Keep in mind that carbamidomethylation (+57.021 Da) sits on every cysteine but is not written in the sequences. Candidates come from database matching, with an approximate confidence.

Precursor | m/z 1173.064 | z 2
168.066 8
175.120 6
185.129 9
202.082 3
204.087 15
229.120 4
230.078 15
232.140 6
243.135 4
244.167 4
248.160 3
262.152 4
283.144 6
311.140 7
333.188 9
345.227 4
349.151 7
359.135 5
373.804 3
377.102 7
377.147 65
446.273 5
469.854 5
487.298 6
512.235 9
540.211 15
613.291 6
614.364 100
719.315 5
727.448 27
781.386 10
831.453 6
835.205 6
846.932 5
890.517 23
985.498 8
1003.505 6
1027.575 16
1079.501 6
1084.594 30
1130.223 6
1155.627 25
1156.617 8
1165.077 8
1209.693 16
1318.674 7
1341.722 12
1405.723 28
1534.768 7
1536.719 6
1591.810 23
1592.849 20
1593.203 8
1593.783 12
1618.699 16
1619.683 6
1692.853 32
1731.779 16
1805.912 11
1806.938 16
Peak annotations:
175.120  y1
185.129  AL internal
202.082  a2
230.078  b2
262.152  y2
283.144  FY-28 internal
311.140  FY internal
333.188  y3
349.151  a3
359.135  b3-18
377.147  b3
446.273  y4
540.211  b4
614.364  y6
719.315  b13-18^2
727.448  y7
846.932  y16^2
890.517  y8
1027.575  y9
1084.594  y10
1155.627  y11
1318.674  y12
1405.723  y13
1534.768  y14
1591.810  y15
1618.699  b14
1692.853  y16
1731.779  b15
1805.912  y17
Candidates:
#1 NDFYITGESYAGHYIPALASR (0.99)
Chemical formula: C107H153N27O33; Theoretical neutral mass: 2344.1124 Da; Intensity explained: 68%; Backbone bonds with an ion: 18 of 20; Measured neutral mass: 2344.113 Da; Residues whose order the peaks leave open: N1-D2, P16-A17

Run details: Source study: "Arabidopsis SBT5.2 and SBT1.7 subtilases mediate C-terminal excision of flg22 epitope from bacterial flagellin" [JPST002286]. Sample details: organism: Arabidopsis thaliana; strain: Columbia; material: submerged culture medium; genotype: wild type; medium: B5 liquid medium with 1% sucrose; extract: Lys-C/trypsin digest. The peptides come from proteins digested with trypsin. Mass spectrometer: Q Exactive. Fragmentation method: HCD.